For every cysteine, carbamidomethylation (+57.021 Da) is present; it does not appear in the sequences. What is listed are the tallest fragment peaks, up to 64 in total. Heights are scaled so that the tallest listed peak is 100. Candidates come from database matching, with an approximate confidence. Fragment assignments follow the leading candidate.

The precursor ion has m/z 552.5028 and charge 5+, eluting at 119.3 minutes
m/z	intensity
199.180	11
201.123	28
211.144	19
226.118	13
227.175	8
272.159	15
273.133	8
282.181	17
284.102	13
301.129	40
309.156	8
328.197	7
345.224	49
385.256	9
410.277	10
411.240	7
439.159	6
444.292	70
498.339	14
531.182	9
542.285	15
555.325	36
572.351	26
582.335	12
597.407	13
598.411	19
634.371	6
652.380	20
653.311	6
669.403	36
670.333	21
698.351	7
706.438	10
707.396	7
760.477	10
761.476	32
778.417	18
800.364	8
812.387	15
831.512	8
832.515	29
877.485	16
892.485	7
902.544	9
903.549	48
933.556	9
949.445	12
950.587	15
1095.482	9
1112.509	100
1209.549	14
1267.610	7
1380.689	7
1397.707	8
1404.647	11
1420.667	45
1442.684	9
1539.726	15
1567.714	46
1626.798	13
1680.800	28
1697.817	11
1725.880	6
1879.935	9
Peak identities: 345.224 y3, 444.292 y4, 572.351 y5, 669.403 y6, 301.129 b2, 531.182 b4, 800.364 b6, 1112.509 b9, 1209.549 b10, 1420.667 b12, 1567.714 b13, 1680.800 b14, 328.197 y3-NH3, 555.325 y5-NH3, 652.380 y6-NH3, 933.556 y9-NH3, 1095.482 b9-NH3, 273.133 a2, 1539.726 a13, 211.144 PL internal, 226.118 PQ internal, 282.181 PLA internal, 309.156 NPP internal, 410.277 KPLA internal
Proposed sequence: YHDDIRPTNPPNFLKPLAPQVGLR
Confidence in the match: 99%
Modifications: none
Elemental formula: C126H196N36O34
Mass error: +2.2 ppm
Intensity explained: 55%
Bond coverage: 12 of 23
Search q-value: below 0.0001
Order taken from the database: Y1-H2, I5-R6, P7-N9, P11-N12, K15-A18, G22-R24
Probably co-isolated: SLAAYVLPIR, charge 2, m/z 551.84; its peaks: 201.123 b2, 272.159 b3, 385.256 y3, 498.339 y4, 597.407 y5, 831.512 y7, 902.544 y8

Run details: organism=Schistosoma mansoni. Sample conditions: material: male head; time: adult, 45 days after mouse infection; sex: male. Digestion of the proteins employed trypsin.